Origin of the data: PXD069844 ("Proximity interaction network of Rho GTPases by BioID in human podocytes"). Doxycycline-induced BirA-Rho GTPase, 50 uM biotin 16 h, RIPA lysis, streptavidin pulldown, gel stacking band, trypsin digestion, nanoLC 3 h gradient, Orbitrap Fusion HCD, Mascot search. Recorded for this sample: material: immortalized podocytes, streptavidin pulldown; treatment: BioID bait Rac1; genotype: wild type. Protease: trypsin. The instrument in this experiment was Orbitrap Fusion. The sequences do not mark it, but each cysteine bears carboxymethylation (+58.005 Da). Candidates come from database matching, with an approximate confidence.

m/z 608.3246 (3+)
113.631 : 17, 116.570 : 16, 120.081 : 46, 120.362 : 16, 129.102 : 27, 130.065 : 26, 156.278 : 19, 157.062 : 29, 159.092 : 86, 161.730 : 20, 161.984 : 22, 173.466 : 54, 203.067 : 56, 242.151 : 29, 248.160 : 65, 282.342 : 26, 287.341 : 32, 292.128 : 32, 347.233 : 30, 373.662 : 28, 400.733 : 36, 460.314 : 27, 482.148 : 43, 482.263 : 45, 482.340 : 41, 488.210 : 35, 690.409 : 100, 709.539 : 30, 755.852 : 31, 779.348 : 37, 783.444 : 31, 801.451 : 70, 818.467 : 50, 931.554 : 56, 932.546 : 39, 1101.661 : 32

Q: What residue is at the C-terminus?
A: Lysine (K).

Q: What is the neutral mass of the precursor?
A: (m/z − 1.00728) × 3 = 1821.952 Da.

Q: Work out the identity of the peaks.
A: y2 +TK = 248.160; y3 +V = 347.233; y4 +L = 460.314; y6 +TE = 690.409; y7 +Q = 818.467; y8 +L = 931.554; y10 +GI = 1101.661; b2 +SD = 203.067; b4 +VW = 488.210; b7 +SFG = 779.348; y1-18 = 129.102; y7-17 = 801.451; y7-18^2+ = 400.733; internal LQ = 242.151; immonium F = 120.081; immonium W = 159.092

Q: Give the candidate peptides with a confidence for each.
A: SDVWSFGILQTELVTK
ID confidence: 99%
Also possible: -

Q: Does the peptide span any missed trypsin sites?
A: Missed cleavages: none.